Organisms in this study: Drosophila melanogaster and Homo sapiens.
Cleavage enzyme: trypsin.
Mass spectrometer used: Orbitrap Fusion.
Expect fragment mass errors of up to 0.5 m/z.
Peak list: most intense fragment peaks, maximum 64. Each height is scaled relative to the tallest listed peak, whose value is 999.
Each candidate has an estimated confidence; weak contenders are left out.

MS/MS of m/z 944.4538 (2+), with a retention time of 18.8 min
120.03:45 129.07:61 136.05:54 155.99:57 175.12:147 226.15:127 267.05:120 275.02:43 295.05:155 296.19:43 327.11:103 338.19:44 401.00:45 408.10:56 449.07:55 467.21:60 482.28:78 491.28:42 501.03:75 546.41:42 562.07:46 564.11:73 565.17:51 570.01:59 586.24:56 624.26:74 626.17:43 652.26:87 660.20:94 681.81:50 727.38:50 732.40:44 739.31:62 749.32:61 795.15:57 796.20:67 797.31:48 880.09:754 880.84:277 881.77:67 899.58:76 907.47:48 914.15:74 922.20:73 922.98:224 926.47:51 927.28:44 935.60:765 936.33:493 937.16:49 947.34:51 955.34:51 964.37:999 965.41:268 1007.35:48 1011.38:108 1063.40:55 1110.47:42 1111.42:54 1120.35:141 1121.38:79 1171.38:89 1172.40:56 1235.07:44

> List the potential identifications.
EYRDLTVGGAVTQC[+57.0215]YR (0.99)

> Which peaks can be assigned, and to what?
| m/z | ion |
|---|---|
| 935.60 | precursor-18^2+ |
| 880.09 | y15^2+ |
| 936.33 | precursor-17^2+ |
| 175.12 | y1 |
| 1011.38 | y9 |
| 660.20 | b5-17 |
| 564.11 | b4 |
| 449.07 | b3 |
| 136.05 | immonium Y |
| 727.38 | y5 |
| 338.19 | y2 |
| 626.17 | y4 |
| 275.02 | b2-18 |
| 1110.47 | y10 |

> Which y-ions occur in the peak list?
y1, y2, y4, y5, y9, y10 and y15.